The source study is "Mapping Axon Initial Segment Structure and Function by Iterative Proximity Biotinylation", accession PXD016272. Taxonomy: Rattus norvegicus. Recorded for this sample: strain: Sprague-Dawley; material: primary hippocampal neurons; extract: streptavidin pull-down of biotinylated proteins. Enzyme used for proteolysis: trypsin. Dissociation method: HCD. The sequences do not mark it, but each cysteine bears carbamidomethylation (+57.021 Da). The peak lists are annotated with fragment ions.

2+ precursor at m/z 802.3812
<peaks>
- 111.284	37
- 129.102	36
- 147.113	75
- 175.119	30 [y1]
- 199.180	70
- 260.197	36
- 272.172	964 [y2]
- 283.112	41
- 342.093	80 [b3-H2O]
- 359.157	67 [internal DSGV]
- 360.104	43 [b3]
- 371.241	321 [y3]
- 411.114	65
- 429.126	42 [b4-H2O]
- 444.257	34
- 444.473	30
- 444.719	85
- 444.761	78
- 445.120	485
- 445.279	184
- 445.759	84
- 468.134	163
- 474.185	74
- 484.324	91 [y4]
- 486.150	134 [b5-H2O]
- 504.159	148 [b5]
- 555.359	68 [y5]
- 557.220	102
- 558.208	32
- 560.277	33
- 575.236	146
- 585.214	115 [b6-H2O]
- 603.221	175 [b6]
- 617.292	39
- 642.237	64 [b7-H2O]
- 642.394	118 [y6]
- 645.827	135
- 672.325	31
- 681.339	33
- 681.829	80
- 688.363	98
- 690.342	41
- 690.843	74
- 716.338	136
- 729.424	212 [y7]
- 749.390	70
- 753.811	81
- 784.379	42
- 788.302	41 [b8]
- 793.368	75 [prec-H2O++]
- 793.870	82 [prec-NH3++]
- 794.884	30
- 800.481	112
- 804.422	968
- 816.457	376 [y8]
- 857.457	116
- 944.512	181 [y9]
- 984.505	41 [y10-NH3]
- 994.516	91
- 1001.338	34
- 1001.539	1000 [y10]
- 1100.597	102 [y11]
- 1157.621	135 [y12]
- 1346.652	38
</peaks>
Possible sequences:
1. EDDSGVGQSSSALVPR (99%)
Monoisotopic mass: 1602.7485 Da
Mass error: -0.4 ppm
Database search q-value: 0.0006
From protein: Junctophilin (Jph1, A6JF93)
Location: 567-582
Residues the ladder does not order: E1-D3